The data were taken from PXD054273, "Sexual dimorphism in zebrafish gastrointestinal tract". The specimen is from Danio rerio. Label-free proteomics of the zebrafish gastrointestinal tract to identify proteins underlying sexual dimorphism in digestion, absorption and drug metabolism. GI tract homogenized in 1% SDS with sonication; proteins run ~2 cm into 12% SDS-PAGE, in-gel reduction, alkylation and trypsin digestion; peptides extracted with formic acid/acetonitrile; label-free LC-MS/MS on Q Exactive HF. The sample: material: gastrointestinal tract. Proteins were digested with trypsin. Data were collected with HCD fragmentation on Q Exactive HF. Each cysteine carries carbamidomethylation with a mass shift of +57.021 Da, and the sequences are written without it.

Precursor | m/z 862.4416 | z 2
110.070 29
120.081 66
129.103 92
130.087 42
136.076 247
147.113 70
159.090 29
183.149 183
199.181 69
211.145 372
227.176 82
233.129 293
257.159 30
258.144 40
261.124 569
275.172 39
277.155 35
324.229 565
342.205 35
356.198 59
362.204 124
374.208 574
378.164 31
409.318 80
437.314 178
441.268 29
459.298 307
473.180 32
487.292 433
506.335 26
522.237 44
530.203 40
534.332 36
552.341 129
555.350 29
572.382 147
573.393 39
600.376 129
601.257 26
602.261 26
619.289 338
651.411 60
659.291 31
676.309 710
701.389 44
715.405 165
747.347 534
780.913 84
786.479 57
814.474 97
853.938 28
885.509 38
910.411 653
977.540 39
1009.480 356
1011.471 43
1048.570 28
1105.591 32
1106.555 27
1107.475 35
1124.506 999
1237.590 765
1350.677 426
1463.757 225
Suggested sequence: YPLLIDVYAGPCSQK
How sure: very strong
Could also be: n/a
Modified residues: only the fixed ones
Formula: C79H122N18O23S
Precursor error: +2.1 ppm
Share of listed intensity explained: 94%
Backbone bonds with an ion: 14 of 14
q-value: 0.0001
From protein: Acta1 protein (dpp4, B5DDZ4)
Protein's organism: Danio rerio
Precursor neutral mass: 1722.869 Da
Residues whose order the peaks leave open: none
Assigned peaks: y1 147.113, y2 275.172, y3 362.204, y4 522.237, y5 619.289, y6 676.309, y7 747.347, y8 910.411, y9 1009.480, y10 1124.506, y11 1237.590, y12 1350.677, y13 1463.757, y14++ 780.913, b2 261.124, b3 374.208, b4 487.292, b5 600.376, b6 715.405, b7 814.474, b8 977.540, b9 1048.570, b10 1105.591, y1-H2O 129.103, y1-NH3 130.087, y2-H2O 257.159, y2-NH3 258.144, y5-NH3 602.261, y10-NH3 1107.475, b3-H2O 356.198, a2 233.129, a4 459.298, a5 572.382, a7 786.479, int PL-CO 183.149, int LL-CO 199.181, int PL 211.145, int LL 227.176, int PLL 324.229, int LID 342.205, int DVY 378.164, int PLLI 437.314, int PCSQ 473.180, int PLLID 552.341, int PLLIDV 651.411, immonium Y 136.076